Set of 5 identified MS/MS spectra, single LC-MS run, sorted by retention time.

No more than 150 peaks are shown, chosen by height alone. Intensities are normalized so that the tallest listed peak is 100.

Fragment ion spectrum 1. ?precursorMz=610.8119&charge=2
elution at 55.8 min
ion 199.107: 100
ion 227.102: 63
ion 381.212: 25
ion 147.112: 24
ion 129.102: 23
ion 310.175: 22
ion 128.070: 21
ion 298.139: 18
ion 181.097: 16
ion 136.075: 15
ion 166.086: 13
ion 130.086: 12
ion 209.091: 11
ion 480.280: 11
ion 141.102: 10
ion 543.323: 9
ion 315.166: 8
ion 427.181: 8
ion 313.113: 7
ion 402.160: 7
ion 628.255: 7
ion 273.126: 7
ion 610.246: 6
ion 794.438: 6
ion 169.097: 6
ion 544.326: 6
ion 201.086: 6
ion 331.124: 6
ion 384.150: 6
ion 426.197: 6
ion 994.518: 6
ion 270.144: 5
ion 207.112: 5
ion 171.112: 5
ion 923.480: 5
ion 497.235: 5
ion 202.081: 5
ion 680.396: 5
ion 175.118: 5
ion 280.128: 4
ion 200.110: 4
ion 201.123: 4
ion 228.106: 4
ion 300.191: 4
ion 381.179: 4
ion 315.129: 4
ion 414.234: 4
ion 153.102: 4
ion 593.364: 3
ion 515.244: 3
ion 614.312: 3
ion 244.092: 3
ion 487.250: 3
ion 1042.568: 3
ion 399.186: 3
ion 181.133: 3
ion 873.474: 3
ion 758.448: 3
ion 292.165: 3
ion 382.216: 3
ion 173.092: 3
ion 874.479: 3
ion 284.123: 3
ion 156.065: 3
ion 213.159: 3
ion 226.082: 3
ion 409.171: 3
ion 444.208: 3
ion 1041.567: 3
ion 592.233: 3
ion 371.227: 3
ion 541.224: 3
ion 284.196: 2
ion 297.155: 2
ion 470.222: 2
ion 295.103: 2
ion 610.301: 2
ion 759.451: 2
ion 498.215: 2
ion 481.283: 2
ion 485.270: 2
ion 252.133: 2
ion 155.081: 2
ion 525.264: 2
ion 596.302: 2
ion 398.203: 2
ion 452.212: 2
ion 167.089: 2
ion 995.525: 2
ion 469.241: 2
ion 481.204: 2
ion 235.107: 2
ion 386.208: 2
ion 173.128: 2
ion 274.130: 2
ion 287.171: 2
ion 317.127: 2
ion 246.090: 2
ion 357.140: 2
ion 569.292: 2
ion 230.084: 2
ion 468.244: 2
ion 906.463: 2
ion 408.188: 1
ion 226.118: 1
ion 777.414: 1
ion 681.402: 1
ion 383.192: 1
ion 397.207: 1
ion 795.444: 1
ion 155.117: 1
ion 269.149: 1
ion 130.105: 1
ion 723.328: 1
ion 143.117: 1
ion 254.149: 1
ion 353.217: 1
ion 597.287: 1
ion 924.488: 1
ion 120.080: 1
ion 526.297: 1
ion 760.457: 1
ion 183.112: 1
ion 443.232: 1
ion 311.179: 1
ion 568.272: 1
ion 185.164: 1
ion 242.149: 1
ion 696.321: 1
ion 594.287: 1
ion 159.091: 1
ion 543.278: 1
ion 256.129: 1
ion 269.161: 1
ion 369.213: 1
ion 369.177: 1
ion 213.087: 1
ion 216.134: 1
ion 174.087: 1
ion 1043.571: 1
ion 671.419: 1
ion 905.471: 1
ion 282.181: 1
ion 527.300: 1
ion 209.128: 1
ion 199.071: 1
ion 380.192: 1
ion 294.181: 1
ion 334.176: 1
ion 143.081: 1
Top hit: [Delta:H(2)C(2)]-EAAENSLVAYK
ID confidence: high
Monoisotopic mass: 1219.6085 Da
Explained intensity: 71%
Annotated peaks:
128.070	a1
129.102	y1-H2O
130.086	y1-NH3
130.105	y1-H2O isotope
136.075	imm Y
143.081	AA internal
143.117	VA-CO internal
147.112	y1
156.065	b1
171.112	VA internal
173.092	AE-CO internal
173.128	SL-CO internal
174.087	NS-CO internal
183.112	SL-H2O internal
185.164	LV-CO internal
199.107	a2
200.110	a2 isotope
201.086	AE internal
201.123	SL internal
202.081	NS internal
207.112	AY-CO internal
209.091	b2-H2O
213.159	LV internal
226.082	EN-H2O internal
227.102	b2
228.106	b2 isotope
235.107	AY internal
244.092	EN internal
270.144	a3
280.128	b3-H2O
282.181	SLV-H2O internal
284.196	LVA internal
292.165	y2-H2O
297.155	NSL-H2O internal
298.139	b3
300.191	SLV internal
310.175	y2
311.179	y2 isotope
313.113	ENS-H2O internal
315.129	AEN internal
315.166	NSL internal
331.124	ENS internal
334.176	VAY internal
371.227	SLVA internal
381.212	y3
382.216	y3 isotope
399.186	a4
402.160	AENS internal
409.171	b4-H2O
414.234	NSLV internal
427.181	b4
444.208	ENSL internal
480.280	y4
481.283	y4 isotope
541.224	b5
593.364	y5
628.255	b6
680.396	y6
681.402	y6 isotope
723.328	b7-H2O
777.414	y7-NH3
794.438	y7
795.444	y7 isotope
905.471	y8-H2O
923.480	y8
924.488	y8 isotope
994.518	y9
995.525	y9 isotope

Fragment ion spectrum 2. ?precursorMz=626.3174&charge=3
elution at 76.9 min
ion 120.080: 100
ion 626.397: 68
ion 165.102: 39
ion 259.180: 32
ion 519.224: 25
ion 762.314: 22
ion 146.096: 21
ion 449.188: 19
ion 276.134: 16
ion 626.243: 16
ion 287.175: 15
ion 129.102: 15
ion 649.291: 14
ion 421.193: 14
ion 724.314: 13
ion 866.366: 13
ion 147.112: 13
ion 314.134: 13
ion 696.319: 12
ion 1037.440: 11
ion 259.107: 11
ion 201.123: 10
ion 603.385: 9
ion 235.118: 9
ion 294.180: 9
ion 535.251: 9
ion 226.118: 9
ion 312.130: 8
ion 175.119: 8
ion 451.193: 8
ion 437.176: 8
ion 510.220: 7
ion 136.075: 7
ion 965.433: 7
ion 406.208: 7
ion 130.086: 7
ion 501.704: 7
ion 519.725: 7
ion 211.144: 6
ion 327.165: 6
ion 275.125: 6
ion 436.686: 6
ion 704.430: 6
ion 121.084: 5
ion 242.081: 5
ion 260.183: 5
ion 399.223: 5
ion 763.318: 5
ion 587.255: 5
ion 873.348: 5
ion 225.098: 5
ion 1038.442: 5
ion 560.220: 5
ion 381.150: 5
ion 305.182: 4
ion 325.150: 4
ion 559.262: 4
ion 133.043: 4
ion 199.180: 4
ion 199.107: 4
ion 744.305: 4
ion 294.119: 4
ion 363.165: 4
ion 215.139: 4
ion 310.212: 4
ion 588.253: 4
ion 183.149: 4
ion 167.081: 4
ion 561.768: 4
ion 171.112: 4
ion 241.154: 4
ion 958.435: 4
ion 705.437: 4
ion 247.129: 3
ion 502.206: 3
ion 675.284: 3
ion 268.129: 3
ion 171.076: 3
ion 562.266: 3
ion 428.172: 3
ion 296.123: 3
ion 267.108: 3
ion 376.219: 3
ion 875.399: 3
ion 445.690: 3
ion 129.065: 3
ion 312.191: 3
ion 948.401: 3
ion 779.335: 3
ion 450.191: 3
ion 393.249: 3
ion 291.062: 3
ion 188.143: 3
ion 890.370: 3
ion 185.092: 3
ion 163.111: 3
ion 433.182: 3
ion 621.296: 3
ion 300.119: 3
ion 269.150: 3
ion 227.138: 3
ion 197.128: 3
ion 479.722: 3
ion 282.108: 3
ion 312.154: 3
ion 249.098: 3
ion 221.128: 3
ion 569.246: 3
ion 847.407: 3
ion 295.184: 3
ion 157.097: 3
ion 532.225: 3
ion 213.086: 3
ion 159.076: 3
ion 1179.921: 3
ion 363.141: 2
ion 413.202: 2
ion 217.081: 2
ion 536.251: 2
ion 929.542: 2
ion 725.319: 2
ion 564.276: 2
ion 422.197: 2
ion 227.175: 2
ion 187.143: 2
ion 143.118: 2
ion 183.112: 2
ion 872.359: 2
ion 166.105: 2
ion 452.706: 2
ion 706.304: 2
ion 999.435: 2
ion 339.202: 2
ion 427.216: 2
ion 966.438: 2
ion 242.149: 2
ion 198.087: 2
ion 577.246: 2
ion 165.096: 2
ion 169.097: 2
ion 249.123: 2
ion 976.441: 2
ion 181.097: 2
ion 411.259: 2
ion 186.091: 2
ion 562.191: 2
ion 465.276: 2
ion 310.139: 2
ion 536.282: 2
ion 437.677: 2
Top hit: [Delta:H(2)C(2)]-LEHENPSDPQTPLVFK
ID confidence: high
Monoisotopic mass: 1875.9367 Da
Explained intensity: 27%
Annotated peaks:
120.080	imm F
121.084	imm F isotope
129.102	y1-H2O
130.086	y1-NH3
147.112	y1
197.128	y3(2+)
241.154	a2
268.129	b4(2+)
269.150	b2
282.108	PSD-H2O internal
294.180	y2
295.184	y2 isotope
300.119	PSD internal
310.212	PLV internal
312.191	TPL internal
325.150	b5(2+)
327.165	PQT internal
363.141	HEN-H2O internal
376.219	y3-NH3
381.150	HEN internal
393.249	y3
406.208	b3
411.259	TPLV internal
465.276	y8(2+)
535.251	b4
536.251	b4 isotope
587.255	b10(2+)
603.385	y5
621.296	a5
649.291	b5
704.430	y6
705.437	y6 isotope
929.542	y8
948.401	b8

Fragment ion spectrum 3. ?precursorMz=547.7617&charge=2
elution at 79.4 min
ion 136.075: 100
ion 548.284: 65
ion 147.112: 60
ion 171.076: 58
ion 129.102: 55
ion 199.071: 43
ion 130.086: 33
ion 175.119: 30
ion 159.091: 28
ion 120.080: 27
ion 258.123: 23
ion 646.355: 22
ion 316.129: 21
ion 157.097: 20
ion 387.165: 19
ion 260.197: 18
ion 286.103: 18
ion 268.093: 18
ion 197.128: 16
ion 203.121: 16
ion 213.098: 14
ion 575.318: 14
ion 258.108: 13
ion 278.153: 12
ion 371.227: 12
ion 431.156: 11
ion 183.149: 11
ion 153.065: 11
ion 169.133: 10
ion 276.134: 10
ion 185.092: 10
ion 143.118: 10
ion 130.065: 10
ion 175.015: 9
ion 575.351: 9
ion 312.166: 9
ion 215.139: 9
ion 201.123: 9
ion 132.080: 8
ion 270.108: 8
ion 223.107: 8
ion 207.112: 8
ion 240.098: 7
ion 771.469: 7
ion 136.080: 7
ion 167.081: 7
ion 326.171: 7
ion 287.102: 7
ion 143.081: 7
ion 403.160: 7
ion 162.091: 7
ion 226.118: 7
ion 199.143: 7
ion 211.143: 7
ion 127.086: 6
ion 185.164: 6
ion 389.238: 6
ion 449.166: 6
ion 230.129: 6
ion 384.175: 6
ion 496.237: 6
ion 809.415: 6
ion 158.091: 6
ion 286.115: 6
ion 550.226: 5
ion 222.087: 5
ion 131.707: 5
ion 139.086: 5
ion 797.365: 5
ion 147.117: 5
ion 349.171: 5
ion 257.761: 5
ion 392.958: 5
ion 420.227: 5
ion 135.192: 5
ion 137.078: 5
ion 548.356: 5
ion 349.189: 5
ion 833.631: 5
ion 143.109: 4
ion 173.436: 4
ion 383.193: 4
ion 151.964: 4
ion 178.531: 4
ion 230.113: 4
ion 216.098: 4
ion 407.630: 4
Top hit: [Delta:H(2)C(2)]-DGSYAWEIK
ID confidence: high
Monoisotopic mass: 1093.5080 Da
Explained intensity: 51%
Annotated peaks:
129.102	y1-H2O
130.086	y1-NH3
136.075	imm Y
137.078	imm Y isotope
147.112	y1
159.091	imm W
171.076	a2
199.071	b2
230.129	AW-CO internal
258.108	a3
258.123	AW internal
260.197	y2
268.093	b3-H2O
286.103	b3
316.129	WE internal
371.227	y3-H2O
387.165	AWE internal
389.238	y3
431.156	b4-H2O
449.166	b4
550.226	YAWE internal
575.318	y4
646.355	y5
809.415	y6

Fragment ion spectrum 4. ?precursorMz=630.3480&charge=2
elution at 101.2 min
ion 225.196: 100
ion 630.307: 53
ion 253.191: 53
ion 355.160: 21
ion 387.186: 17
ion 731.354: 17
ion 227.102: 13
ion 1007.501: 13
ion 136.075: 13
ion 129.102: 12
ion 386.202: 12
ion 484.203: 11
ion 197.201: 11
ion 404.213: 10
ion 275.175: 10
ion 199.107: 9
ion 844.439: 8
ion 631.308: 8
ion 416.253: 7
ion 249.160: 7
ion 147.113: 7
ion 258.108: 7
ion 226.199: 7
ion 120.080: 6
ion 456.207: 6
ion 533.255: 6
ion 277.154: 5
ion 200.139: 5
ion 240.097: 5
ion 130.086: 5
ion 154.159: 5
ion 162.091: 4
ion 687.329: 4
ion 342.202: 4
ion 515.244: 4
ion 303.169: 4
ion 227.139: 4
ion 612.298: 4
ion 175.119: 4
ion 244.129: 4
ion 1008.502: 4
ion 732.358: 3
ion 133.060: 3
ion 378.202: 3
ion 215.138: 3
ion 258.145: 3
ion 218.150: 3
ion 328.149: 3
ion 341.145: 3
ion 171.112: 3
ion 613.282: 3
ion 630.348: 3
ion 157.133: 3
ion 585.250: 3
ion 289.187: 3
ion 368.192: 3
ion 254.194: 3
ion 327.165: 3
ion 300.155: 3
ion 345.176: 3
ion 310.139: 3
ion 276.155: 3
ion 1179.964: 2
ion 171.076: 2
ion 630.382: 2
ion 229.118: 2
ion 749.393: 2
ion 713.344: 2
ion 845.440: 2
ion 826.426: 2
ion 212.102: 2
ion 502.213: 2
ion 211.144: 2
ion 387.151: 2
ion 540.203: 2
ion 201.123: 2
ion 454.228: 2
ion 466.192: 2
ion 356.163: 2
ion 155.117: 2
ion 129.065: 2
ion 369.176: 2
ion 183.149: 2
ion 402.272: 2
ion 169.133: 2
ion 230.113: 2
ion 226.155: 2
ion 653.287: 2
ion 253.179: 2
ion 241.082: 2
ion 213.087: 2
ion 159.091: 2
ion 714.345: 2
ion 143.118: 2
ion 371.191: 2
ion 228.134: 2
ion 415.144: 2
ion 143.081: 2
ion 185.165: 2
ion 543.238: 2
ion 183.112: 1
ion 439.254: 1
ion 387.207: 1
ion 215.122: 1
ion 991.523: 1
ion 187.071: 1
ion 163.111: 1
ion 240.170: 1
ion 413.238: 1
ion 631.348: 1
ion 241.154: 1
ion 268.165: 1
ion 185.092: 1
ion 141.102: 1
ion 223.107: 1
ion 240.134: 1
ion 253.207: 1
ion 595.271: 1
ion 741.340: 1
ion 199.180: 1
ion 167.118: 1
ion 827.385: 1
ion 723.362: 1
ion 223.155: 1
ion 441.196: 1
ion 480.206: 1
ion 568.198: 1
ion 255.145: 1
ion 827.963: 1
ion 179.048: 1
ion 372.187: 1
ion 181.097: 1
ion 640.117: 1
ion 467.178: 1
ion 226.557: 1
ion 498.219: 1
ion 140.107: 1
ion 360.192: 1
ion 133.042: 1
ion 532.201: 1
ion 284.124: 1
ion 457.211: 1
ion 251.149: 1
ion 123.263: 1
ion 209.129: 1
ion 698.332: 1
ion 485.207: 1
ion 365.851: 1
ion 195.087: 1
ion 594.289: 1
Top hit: [Delta:H(2)C(2)]-ILYLTPEQEK
ID confidence: high
Monoisotopic mass: 1258.6809 Da
Explained intensity: 62%
Annotated peaks:
129.102	y1-H2O
130.086	y1-NH3
136.075	imm Y
140.107	b1
147.113	y1
171.112	TP-CO internal
181.097	TP-H2O internal
199.107	TP internal
215.138	LT internal
225.196	a2
226.199	a2 isotope
227.102	PE internal
230.113	EQ-CO internal
240.097	EQ-H2O internal
249.160	LY-CO internal
253.191	b2
254.194	b2 isotope
258.108	EQ internal
258.145	y2-H2O
276.155	y2
277.154	LY internal
310.139	TPE-H2O internal
328.149	TPE internal
355.160	PEQ internal
356.163	PEQ internal isotope
360.192	YLT-H2O internal
378.202	YLT internal
386.202	y3-H2O
387.151	EQE internal
387.186	y3-NH3
387.207	y3-H2O isotope
404.213	y3
416.253	b3
456.207	TPEQ internal
457.211	TPEQ internal isotope
484.203	PEQE internal
485.207	PEQE internal isotope
515.244	y4-H2O
533.255	y4
612.298	y5-H2O
613.282	y5-NH3
630.348	precursor(2+)
713.344	y6-H2O
714.345	y6-H2O isotope
731.354	y6
732.358	y6 isotope
826.426	y7-H2O
844.439	y7
845.440	y7 isotope
1007.501	y8
1008.502	y8 isotope

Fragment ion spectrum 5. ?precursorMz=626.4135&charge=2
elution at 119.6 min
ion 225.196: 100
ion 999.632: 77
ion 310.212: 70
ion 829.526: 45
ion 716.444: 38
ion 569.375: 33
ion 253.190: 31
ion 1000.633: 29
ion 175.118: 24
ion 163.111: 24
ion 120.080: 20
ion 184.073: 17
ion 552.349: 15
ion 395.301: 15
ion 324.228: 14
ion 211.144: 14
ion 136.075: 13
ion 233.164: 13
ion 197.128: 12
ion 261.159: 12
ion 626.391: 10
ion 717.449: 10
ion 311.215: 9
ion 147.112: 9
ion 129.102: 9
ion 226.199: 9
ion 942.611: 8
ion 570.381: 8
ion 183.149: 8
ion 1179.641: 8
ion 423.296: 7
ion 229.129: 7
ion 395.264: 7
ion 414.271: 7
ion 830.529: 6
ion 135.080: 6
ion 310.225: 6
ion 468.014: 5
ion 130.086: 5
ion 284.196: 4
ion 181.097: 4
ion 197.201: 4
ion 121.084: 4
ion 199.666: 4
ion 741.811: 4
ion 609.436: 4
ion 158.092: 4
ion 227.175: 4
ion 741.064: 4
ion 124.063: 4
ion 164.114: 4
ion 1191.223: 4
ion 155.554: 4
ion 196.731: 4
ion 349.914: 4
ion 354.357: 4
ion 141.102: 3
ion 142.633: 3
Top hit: [Delta:H(2)C(2)]-LLGLLFPLLAR
ID confidence: high
Monoisotopic mass: 1250.8115 Da
Explained intensity: 78%
Annotated peaks:
120.080	imm F
121.084	imm F isotope
158.092	y1-NH3
175.118	y1
183.149	PL-CO internal
211.144	PL internal
225.196	a2
226.199	a2 isotope
227.175	LL internal
229.129	y2-NH3
233.164	LF-CO internal
253.190	b2
261.159	LF internal
284.196	LGL internal
310.212	b3
311.215	b3 isotope
324.228	PLL internal
395.264	PLLA internal
395.301	a4
423.296	b4
552.349	y5-NH3
569.375	y5
570.381	y5 isotope
716.444	y6
717.449	y6 isotope
829.526	y7
830.529	y7 isotope
942.611	y8
999.632	y9
1000.633	y9 isotope

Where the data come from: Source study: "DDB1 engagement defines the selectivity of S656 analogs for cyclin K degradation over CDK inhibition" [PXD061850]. Sample origin: Homo sapiens. Experimental condition: strain: OCI-AML5; material: cells. The digestion used trypsin. Mass spectrometer: Q Exactive HF. Fragmentation method: HCD.